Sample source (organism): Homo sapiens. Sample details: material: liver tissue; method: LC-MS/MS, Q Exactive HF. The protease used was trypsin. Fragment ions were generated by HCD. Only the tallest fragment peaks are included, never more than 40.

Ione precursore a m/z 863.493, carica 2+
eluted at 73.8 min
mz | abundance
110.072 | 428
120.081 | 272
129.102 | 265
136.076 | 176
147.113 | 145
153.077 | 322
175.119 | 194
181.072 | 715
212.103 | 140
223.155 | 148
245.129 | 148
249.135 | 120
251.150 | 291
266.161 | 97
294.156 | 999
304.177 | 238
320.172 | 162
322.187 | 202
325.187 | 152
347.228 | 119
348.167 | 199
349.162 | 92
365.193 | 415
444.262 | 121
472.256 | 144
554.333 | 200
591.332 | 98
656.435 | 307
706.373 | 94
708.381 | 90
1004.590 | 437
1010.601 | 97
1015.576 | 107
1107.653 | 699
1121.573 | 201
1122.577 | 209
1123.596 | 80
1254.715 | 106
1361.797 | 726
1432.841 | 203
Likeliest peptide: (carb)-HLAPFLPNHPVISLK (99%)
Backbone bonds with an ion: 7 of 14; Protein match: Glycine dehydrogenase (decarboxylating), mitochondrial (GLDC, P23378); Position in protein: 775-789; Stretches of unproven order: P4-L6, P7-H9, P10-I12, S13-L14
Matched peaks:
- b2+, 294.156
- y12+, 1361.797
- b1+, 181.072
- y9+, 1004.590
- immonium H, 110.072
- b3+, 365.193
- a1+, 153.077
- y6+, 656.435
- immonium F, 120.081
- y1-H2O+, 129.102
- y13+, 1432.841
- LPN internal, 325.187
- PF internal, 245.129
- y1+, 147.113
- FLPN internal, 472.256
- PN internal, 212.103
- y3+, 347.228
- a2+, 266.161
- PNH internal, 349.162